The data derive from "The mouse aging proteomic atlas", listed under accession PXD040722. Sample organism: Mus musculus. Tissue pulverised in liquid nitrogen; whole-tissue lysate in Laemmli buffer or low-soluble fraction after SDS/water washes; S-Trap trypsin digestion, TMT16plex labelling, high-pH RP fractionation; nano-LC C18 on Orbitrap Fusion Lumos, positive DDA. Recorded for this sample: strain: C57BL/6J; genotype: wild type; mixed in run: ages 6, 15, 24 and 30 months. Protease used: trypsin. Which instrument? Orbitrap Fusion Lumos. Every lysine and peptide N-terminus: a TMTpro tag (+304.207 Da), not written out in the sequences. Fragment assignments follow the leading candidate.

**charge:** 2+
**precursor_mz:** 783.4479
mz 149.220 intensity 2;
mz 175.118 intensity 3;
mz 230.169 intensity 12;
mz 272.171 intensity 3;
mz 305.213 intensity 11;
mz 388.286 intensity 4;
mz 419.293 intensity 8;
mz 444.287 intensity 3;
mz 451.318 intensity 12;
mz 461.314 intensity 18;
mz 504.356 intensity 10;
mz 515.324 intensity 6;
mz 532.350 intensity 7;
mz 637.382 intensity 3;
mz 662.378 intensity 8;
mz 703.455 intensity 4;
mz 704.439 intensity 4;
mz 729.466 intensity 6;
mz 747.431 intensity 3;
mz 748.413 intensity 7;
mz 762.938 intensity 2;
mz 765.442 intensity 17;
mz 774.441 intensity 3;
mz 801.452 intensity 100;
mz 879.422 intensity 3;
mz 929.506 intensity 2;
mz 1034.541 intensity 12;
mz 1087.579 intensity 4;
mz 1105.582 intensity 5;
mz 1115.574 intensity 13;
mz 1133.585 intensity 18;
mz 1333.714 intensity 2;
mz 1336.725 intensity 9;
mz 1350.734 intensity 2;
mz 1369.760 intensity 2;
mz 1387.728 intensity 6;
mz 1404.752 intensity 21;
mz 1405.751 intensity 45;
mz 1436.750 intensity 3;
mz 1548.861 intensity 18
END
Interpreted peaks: 305.213 cleaved tag, 451.318 y1, 461.314 b1, 504.356 a2, 515.324 b2-NH3, 532.350 b2, 637.382 y3, 747.431 y4-H2O, 748.413 y4-NH3, 765.442 y4, 774.441 parent-H2O^2, 801.452 b5, 929.506 b6, 1034.541 y7, 1087.579 a8, 1105.582 y8, 1115.574 b8
Assignment: RAPGDQGEK
Confidence: very high, 98%
Modified residues: only the fixed ones; Calculated mass: 1564.8818 Da; Precursor mass error: -0.4 ppm; Share of listed intensity explained: 56%; Bond coverage: 5 of 8; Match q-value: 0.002; Protein match: Cell surface glycoprotein MUC18 (Mcam, Q8R2Y2); Protein positions: 634-642; Organism: Mus musculus; Neutral mass: 1564.881 Da